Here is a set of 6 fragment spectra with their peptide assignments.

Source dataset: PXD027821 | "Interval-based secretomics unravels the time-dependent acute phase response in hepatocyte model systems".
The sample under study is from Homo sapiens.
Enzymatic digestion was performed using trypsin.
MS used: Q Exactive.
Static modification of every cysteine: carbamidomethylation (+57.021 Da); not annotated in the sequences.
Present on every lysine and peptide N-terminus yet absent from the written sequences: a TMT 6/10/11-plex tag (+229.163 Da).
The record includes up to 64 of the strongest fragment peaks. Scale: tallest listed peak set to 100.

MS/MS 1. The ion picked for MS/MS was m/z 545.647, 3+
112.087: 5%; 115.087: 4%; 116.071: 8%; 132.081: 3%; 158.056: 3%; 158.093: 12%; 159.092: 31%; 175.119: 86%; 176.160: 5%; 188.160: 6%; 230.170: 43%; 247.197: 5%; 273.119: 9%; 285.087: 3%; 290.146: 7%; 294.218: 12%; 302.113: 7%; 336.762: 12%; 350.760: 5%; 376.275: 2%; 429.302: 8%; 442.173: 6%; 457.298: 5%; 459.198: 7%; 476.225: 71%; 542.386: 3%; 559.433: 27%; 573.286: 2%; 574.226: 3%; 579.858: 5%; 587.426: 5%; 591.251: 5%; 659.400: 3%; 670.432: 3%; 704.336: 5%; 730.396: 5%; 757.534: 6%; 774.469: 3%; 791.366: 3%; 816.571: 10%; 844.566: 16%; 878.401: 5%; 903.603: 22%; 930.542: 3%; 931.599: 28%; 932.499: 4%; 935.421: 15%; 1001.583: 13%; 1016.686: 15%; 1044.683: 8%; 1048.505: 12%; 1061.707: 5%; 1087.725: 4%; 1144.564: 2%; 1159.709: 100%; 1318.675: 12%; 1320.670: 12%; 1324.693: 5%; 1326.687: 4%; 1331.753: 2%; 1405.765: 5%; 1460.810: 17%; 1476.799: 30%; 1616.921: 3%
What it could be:
* KLGSSLDWDR [almost certain, 99%]
Calculated mass: 1633.9194 Da
Protein match: Valine--tRNA ligase (VARS1, P26640)
Residues the ladder does not order: none
Annotated peaks:
112.087: 5% [imm R-17]; 115.087: 4% [n/a]; 116.071: 8% [n/a]; 132.081: 3% [n/a]; 158.056: 3% [n/a]; 158.093: 12% [y1-17]; 159.092: 31% [imm W]; 175.119: 86% [y1]; 176.160: 5% [n/a]; 188.160: 6% [n/a]; 230.170: 43% [whole tag]; 247.197: 5% [n/a]; 273.119: 9% [y2-17]; 285.087: 3% [n/a]; 290.146: 7% [y2]; 294.218: 12% [b1^2]; 302.113: 7% [DW internal]; 336.762: 12% [n/a]; 350.760: 5% [b2^2]; 376.275: 2% [n/a]; 429.302: 8% [n/a]; 442.173: 6% [n/a]; 457.298: 5% [b5-18^2]; 459.198: 7% [y3-17]; 476.225: 71% [y3]; 542.386: 3% [n/a]; 559.433: 27% [a1]; 573.286: 2% [n/a]; 574.226: 3% [y4-17]; 579.858: 5% [n/a]; 587.426: 5% [b1]; 591.251: 5% [y4]; 659.400: 3% [n/a]; 670.432: 3% [n/a]; 704.336: 5% [y5]; 730.396: 5% [n/a]; 757.534: 6% [b3]; 774.469: 3% [n/a]; 791.366: 3% [y6]; 816.571: 10% [a4]; 844.566: 16% [b4]; 878.401: 5% [y7]; 903.603: 22% [a5]; 930.542: 3% [n/a]; 931.599: 28% [b5]; 932.499: 4% [n/a]; 935.421: 15% [y8]; 1001.583: 13% [n/a]; 1016.686: 15% [a6]; 1044.683: 8% [b6]; 1048.505: 12% [y9]; 1061.707: 5% [n/a]; 1087.725: 4% [n/a]; 1144.564: 2% [n/a]; 1159.709: 100% [b7]; 1318.675: 12% [n/a]; 1320.670: 12% [n/a]; 1324.693: 5% [n/a]; 1326.687: 4% [n/a]; 1331.753: 2% [n/a]; 1405.765: 5% [n/a]; 1460.810: 17% [b9]; 1476.799: 30% [n/a]; 1616.921: 3% [n/a]

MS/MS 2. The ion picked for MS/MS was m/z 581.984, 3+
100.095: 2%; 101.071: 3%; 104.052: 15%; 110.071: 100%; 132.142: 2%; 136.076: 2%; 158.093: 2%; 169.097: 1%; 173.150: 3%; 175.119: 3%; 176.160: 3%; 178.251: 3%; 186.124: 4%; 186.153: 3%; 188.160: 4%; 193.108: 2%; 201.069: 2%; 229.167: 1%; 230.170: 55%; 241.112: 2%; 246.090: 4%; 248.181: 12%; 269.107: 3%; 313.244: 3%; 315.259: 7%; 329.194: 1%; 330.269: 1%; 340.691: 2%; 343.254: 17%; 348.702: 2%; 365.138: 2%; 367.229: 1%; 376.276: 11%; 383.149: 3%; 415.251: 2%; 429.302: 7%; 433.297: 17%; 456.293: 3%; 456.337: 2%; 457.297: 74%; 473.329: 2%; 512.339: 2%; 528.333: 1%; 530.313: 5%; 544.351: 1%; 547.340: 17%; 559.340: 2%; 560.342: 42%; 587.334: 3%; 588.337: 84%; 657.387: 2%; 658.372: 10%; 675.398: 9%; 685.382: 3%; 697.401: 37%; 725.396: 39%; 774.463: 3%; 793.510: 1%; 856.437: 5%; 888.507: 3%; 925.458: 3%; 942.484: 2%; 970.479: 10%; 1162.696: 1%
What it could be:
* LNMHMNVQNGK [almost certain, 99%]
Calculated mass: 1742.9326 Da
Protein match: Amyloid-beta precursor protein (APP, P05067)
Residues the ladder does not order: none
Annotated peaks:
100.095: 2% [n/a]; 101.071: 3% [imm Q]; 104.052: 15% [imm M]; 110.071: 100% [imm H]; 132.142: 2% [n/a]; 136.076: 2% [n/a]; 158.093: 2% [n/a]; 169.097: 1% [n/a]; 173.150: 3% [n/a]; 175.119: 3% [n/a]; 176.160: 3% [n/a]; 178.251: 3% [n/a]; 186.124: 4% [n/a]; 186.153: 3% [n/a]; 188.160: 4% [n/a]; 193.108: 2% [n/a]; 201.069: 2% [n/a]; 229.167: 1% [n/a]; 230.170: 55% [whole tag]; 241.112: 2% [MH-28 internal]; 246.090: 4% [NM internal]; 248.181: 12% [n/a]; 269.107: 3% [MH internal]; 313.244: 3% [n/a]; 315.259: 7% [a1]; 329.194: 1% [n/a]; 330.269: 1% [n/a]; 340.691: 2% [n/a]; 343.254: 17% [b1]; 348.702: 2% [n/a]; 365.138: 2% [n/a]; 367.229: 1% [n/a]; 376.276: 11% [y1]; 383.149: 3% [NMH internal]; 415.251: 2% [n/a]; 429.302: 7% [a2]; 433.297: 17% [y2]; 456.293: 3% [n/a]; 456.337: 2% [n/a]; 457.297: 74% [b2]; 473.329: 2% [n/a]; 512.339: 2% [n/a]; 528.333: 1% [n/a]; 530.313: 5% [y3-17]; 544.351: 1% [n/a]; 547.340: 17% [y3]; 559.340: 2% [n/a]; 560.342: 42% [a3]; 587.334: 3% [n/a]; 588.337: 84% [b3]; 657.387: 2% [y4-18]; 658.372: 10% [y4-17]; 675.398: 9% [y4]; 685.382: 3% [n/a]; 697.401: 37% [a4]; 725.396: 39% [b4]; 774.463: 3% [y5]; 793.510: 1% [n/a]; 856.437: 5% [b5]; 888.507: 3% [y6]; 925.458: 3% [n/a]; 942.484: 2% [a6]; 970.479: 10% [b6]; 1162.696: 1% [n/a]

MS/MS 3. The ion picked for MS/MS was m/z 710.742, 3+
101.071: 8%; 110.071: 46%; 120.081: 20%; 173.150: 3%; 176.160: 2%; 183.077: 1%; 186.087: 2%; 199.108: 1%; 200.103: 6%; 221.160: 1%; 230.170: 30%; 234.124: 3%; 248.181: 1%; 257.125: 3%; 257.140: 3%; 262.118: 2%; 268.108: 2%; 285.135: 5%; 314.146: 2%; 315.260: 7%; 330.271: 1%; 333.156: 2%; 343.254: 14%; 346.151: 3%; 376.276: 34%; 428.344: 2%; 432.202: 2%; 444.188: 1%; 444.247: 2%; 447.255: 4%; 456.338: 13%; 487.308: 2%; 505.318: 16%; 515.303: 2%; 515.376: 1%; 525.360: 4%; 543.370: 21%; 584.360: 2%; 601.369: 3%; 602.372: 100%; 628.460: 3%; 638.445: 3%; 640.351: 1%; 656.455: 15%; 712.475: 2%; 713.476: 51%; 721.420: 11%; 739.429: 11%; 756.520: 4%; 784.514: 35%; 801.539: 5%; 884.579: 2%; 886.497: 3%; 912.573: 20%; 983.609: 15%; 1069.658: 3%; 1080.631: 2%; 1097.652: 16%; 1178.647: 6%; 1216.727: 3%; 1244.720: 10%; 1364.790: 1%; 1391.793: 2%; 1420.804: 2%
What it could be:
* LLSLGAQANFFHPEK [almost certain, 99%]
Calculated mass: 2129.2039 Da
Residues the ladder does not order: none
Annotated peaks:
101.071: 8% [imm Q]; 110.071: 46% [imm H]; 120.081: 20% [imm F]; 173.150: 3% [n/a]; 176.160: 2% [n/a]; 183.077: 1% [n/a]; 186.087: 2% [AN internal]; 199.108: 1% [n/a]; 200.103: 6% [AQ internal]; 221.160: 1% [n/a]; 230.170: 30% [whole tag]; 234.124: 3% [NF-28 internal]; 248.181: 1% [n/a]; 257.125: 3% [GAQ internal]; 257.140: 3% [FH-28 internal]; 262.118: 2% [NF internal]; 268.108: 2% [n/a]; 285.135: 5% [FH internal]; 314.146: 2% [QAN internal]; 315.260: 7% [a1]; 330.271: 1% [n/a]; 333.156: 2% [ANF internal]; 343.254: 14% [b1]; 346.151: 3% [n/a]; 376.276: 34% [y1]; 428.344: 2% [a2]; 432.202: 2% [FFH internal]; 444.188: 1% [n/a]; 444.247: 2% [n/a]; 447.255: 4% [n/a]; 456.338: 13% [b2]; 487.308: 2% [y2-18]; 505.318: 16% [y2]; 515.303: 2% [n/a]; 515.376: 1% [a3]; 525.360: 4% [b3-18]; 543.370: 21% [b3]; 584.360: 2% [y3-18]; 601.369: 3% [n/a]; 602.372: 100% [y3]; 628.460: 3% [a4]; 638.445: 3% [b4-18]; 640.351: 1% [n/a]; 656.455: 15% [b4]; 712.475: 2% [n/a]; 713.476: 51% [b5]; 721.420: 11% [y4-18]; 739.429: 11% [y4]; 756.520: 4% [a6]; 784.514: 35% [b6]; 801.539: 5% [n/a]; 884.579: 2% [a7]; 886.497: 3% [y5]; 912.573: 20% [b7]; 983.609: 15% [b8]; 1069.658: 3% [a9]; 1080.631: 2% [b9-17]; 1097.652: 16% [b9]; 1178.647: 6% [n/a]; 1216.727: 3% [a10]; 1244.720: 10% [b10]; 1364.790: 1% [n/a]; 1391.793: 2% [b11]; 1420.804: 2% [n/a]

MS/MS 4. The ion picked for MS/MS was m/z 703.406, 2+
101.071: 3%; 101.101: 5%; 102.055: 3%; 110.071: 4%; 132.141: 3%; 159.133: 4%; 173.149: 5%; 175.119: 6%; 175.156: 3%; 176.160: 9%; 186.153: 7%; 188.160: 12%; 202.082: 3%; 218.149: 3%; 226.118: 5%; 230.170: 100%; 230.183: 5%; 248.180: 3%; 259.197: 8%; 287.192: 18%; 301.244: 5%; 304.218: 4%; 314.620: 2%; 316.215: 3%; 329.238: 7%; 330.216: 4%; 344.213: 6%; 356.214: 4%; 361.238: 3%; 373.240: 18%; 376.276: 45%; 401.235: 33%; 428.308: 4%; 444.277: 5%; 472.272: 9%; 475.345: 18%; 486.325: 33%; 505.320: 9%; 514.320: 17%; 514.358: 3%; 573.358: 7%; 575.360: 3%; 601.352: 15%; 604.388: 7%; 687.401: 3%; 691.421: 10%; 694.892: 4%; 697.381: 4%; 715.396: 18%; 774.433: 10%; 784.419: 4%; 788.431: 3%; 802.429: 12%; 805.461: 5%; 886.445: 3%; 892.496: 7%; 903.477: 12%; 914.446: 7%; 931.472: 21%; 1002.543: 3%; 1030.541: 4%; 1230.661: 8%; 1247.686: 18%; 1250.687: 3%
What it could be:
* GNLSNSEVK [almost certain, 99%]
Calculated mass: 1404.7978 Da
Protein match: Tumor necrosis factor alpha-induced protein 2 (TNFAIP2, Q03169)
Residues the ladder does not order: none
Annotated peaks:
101.071: 3% [n/a]; 101.101: 5% [n/a]; 102.055: 3% [imm E]; 110.071: 4% [n/a]; 132.141: 3% [n/a]; 159.133: 4% [n/a]; 173.149: 5% [n/a]; 175.119: 6% [n/a]; 175.156: 3% [n/a]; 176.160: 9% [n/a]; 186.153: 7% [n/a]; 188.160: 12% [n/a]; 202.082: 3% [SN internal]; 218.149: 3% [n/a]; 226.118: 5% [n/a]; 230.170: 100% [whole tag]; 230.183: 5% [n/a]; 248.180: 3% [n/a]; 259.197: 8% [a1]; 287.192: 18% [b1]; 301.244: 5% [n/a]; 304.218: 4% [n/a]; 314.620: 2% [n/a]; 316.215: 3% [n/a]; 329.238: 7% [n/a]; 330.216: 4% [n/a]; 344.213: 6% [n/a]; 356.214: 4% [n/a]; 361.238: 3% [n/a]; 373.240: 18% [a2]; 376.276: 45% [y1]; 401.235: 33% [b2]; 428.308: 4% [n/a]; 444.277: 5% [n/a]; 472.272: 9% [n/a]; 475.345: 18% [y2]; 486.325: 33% [a3]; 505.320: 9% [n/a]; 514.320: 17% [b3]; 514.358: 3% [n/a]; 573.358: 7% [a4]; 575.360: 3% [n/a]; 601.352: 15% [b4]; 604.388: 7% [y3]; 687.401: 3% [a5]; 691.421: 10% [y4]; 694.892: 4% [precursor-17^2]; 697.381: 4% [b5-18]; 715.396: 18% [b5]; 774.433: 10% [a6]; 784.419: 4% [b6-18]; 788.431: 3% [y5-17]; 802.429: 12% [b6]; 805.461: 5% [y5]; 886.445: 3% [n/a]; 892.496: 7% [y6]; 903.477: 12% [a7]; 914.446: 7% [b7-17]; 931.472: 21% [b7]; 1002.543: 3% [a8]; 1030.541: 4% [b8]; 1230.661: 8% [n/a]; 1247.686: 18% [n/a]; 1250.687: 3% [n/a]

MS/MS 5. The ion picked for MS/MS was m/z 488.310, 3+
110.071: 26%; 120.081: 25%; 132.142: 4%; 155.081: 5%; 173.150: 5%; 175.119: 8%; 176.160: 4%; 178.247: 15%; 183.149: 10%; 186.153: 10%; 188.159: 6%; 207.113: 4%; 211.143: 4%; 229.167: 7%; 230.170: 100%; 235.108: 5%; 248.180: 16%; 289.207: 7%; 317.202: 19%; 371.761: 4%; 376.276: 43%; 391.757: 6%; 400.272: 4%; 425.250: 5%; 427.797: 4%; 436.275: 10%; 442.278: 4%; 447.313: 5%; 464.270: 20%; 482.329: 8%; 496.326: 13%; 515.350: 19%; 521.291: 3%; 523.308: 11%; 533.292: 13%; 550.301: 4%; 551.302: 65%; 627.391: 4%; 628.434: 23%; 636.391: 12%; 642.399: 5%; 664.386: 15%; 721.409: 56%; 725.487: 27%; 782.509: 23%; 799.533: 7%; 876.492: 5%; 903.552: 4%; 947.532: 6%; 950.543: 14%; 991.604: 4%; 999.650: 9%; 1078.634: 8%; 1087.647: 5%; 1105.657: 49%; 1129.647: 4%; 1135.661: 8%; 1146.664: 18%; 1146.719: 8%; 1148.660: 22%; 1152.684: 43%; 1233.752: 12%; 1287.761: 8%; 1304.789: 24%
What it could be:
* SFSLGPLRK [almost certain, 99%]
Calculated mass: 1461.9073 Da
Protein match: Interferon-induced protein with tetratricopeptide repeats 5 (IFIT5, Q13325)
Residues the ladder does not order: P6-R8
Annotated peaks:
110.071: 26% [n/a]; 120.081: 25% [imm F]; 132.142: 4% [n/a]; 155.081: 5% [GP internal]; 173.150: 5% [n/a]; 175.119: 8% [n/a]; 176.160: 4% [n/a]; 178.247: 15% [n/a]; 183.149: 10% [PL-28 internal]; 186.153: 10% [n/a]; 188.159: 6% [n/a]; 207.113: 4% [FS-28 internal]; 211.143: 4% [PL internal]; 229.167: 7% [n/a]; 230.170: 100% [whole tag]; 235.108: 5% [FS internal]; 248.180: 16% [n/a]; 289.207: 7% [a1]; 317.202: 19% [b1]; 371.761: 4% [y4^2]; 376.276: 43% [y1]; 391.757: 6% [y5-17^2]; 400.272: 4% [y5^2]; 425.250: 5% [n/a]; 427.797: 4% [n/a]; 436.275: 10% [a2]; 442.278: 4% [n/a]; 447.313: 5% [n/a]; 464.270: 20% [b2]; 482.329: 8% [n/a]; 496.326: 13% [n/a]; 515.350: 19% [y2-17]; 521.291: 3% [n/a]; 523.308: 11% [a3]; 533.292: 13% [b3-18]; 550.301: 4% [n/a]; 551.302: 65% [b3]; 627.391: 4% [n/a]; 628.434: 23% [y3-17]; 636.391: 12% [a4]; 642.399: 5% [n/a]; 664.386: 15% [b4]; 721.409: 56% [b5]; 725.487: 27% [y4-17]; 782.509: 23% [y5-17]; 799.533: 7% [y5]; 876.492: 5% [n/a]; 903.552: 4% [n/a]; 947.532: 6% [n/a]; 950.543: 14% [n/a]; 991.604: 4% [n/a]; 999.650: 9% [y7]; 1078.634: 8% [n/a]; 1087.647: 5% [b8]; 1105.657: 49% [n/a]; 1129.647: 4% [n/a]; 1135.661: 8% [n/a]; 1146.664: 18% [n/a]; 1146.719: 8% [y8]; 1148.660: 22% [n/a]; 1152.684: 43% [n/a]; 1233.752: 12% [n/a]; 1287.761: 8% [n/a]; 1304.789: 24% [n/a]

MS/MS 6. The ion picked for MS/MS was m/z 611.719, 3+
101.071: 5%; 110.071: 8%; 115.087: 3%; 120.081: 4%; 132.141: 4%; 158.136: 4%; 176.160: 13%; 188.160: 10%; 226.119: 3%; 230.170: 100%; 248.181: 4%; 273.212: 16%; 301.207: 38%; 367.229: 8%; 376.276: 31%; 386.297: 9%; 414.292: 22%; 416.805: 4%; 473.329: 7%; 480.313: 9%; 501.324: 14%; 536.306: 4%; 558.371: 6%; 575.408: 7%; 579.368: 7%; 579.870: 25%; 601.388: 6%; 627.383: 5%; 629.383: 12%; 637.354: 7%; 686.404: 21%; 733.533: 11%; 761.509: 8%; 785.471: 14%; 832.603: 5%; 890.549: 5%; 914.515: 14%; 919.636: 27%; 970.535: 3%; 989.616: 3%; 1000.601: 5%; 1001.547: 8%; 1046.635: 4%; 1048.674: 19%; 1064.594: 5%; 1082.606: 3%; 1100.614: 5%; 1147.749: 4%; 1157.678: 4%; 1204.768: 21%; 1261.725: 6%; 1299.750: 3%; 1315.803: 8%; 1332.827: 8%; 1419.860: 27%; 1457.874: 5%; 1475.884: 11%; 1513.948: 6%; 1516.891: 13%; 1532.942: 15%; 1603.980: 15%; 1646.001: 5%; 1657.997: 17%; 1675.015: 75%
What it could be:
* ALSQGVESVKK [almost certain, 99%]
Calculated mass: 1832.1340 Da
Protein match: Mitochondrial import inner membrane translocase subunit TIM44 (TIMM44, O43615)
Residues the ladder does not order: none
Annotated peaks:
101.071: 5% [imm Q]; 110.071: 8% [n/a]; 115.087: 3% [n/a]; 120.081: 4% [n/a]; 132.141: 4% [n/a]; 158.136: 4% [n/a]; 176.160: 13% [n/a]; 188.160: 10% [n/a]; 226.119: 3% [n/a]; 230.170: 100% [whole tag]; 248.181: 4% [n/a]; 273.212: 16% [a1]; 301.207: 38% [b1]; 367.229: 8% [n/a]; 376.276: 31% [y1]; 386.297: 9% [a2]; 414.292: 22% [b2]; 416.805: 4% [y3^2]; 473.329: 7% [a3]; 480.313: 9% [n/a]; 501.324: 14% [b3]; 536.306: 4% [n/a]; 558.371: 6% [n/a]; 575.408: 7% [n/a]; 579.368: 7% [n/a]; 579.870: 25% [n/a]; 601.388: 6% [a4]; 627.383: 5% [n/a]; 629.383: 12% [b4]; 637.354: 7% [n/a]; 686.404: 21% [b5]; 733.533: 11% [y2]; 761.509: 8% [n/a]; 785.471: 14% [b6]; 832.603: 5% [y3]; 890.549: 5% [n/a]; 914.515: 14% [b7]; 919.636: 27% [y4]; 970.535: 3% [n/a]; 989.616: 3% [n/a]; 1000.601: 5% [n/a]; 1001.547: 8% [b8]; 1046.635: 4% [n/a]; 1048.674: 19% [y5]; 1064.594: 5% [n/a]; 1082.606: 3% [b9-18]; 1100.614: 5% [b9]; 1147.749: 4% [y6]; 1157.678: 4% [n/a]; 1204.768: 21% [y7]; 1261.725: 6% [n/a]; 1299.750: 3% [n/a]; 1315.803: 8% [y8-17]; 1332.827: 8% [y8]; 1419.860: 27% [y9]; 1457.874: 5% [b10]; 1475.884: 11% [n/a]; 1513.948: 6% [n/a]; 1516.891: 13% [n/a]; 1532.942: 15% [y10]; 1603.980: 15% [n/a]; 1646.001: 5% [n/a]; 1657.997: 17% [n/a]; 1675.015: 75% [n/a]